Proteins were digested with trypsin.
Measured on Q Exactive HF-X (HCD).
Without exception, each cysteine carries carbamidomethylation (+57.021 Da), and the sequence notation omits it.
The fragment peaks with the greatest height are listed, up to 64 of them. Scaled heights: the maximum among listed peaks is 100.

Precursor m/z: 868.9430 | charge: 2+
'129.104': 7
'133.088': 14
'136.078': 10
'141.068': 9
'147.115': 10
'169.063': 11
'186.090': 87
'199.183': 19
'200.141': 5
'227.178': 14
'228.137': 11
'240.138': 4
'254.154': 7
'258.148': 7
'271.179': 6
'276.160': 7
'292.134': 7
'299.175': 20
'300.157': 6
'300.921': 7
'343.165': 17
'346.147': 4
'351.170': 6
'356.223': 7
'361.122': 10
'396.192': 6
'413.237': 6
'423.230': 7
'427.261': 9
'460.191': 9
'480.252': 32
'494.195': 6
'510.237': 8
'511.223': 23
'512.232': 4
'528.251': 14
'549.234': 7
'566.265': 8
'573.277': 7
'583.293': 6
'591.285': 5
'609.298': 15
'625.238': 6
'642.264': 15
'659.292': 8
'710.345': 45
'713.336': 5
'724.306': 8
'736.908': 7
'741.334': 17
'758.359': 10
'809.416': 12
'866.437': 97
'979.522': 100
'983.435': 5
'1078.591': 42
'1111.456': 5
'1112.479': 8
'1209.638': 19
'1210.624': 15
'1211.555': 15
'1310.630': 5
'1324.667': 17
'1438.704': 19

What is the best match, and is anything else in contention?
1) ANLNN(+0.98)MVIGVTEGFEK	high
2) ANLN(+0.98)NMVIGVTEGFEK	very low
The site of the modification is ambiguous.

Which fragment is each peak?
129.10 [y1-H2O]; 147.12 [y1]; 169.06 [b2-NH3]; 186.09 [b2]; 200.14 [int NL-CO]; 228.14 [int NL]; 258.15 [y2-H2O]; 271.18 [a3]; 276.16 [y2]; 299.18 [b3]; 343.17 [int LNN(+0.98)]; 346.15 [int N(+0.98)MV]; 361.12 [int NN(+0.98)M]; 396.19 [b4-NH3]; 423.23 [y3]; 460.19 [int NN(+0.98)MV]; 480.25 [y4]; 510.24 [b5-H2O]; 511.22 [b5-NH3]; 528.25 [b5]; 591.29 [y5-H2O]; 609.30 [y5]; 642.26 [b6-NH3]; 659.29 [b6]; 710.35 [y6]; 741.33 [b7-NH3]; 758.36 [b7]; 809.42 [y7]; 866.44 [y8]; 979.52 [y9]; 1078.59 [y10]; 1209.64 [y11]; 1324.67 [y12]; 1438.70 [y13]

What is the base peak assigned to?
What appears at m/z 979.522 is y9, namely the last 9 residues (IGVTEGFEK), charge 1+.

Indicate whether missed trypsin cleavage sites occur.
None.

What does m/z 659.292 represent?
The signal at m/z 659.292 corresponds to b6, namely the first 6 residues (ANLNNM), charge 1+.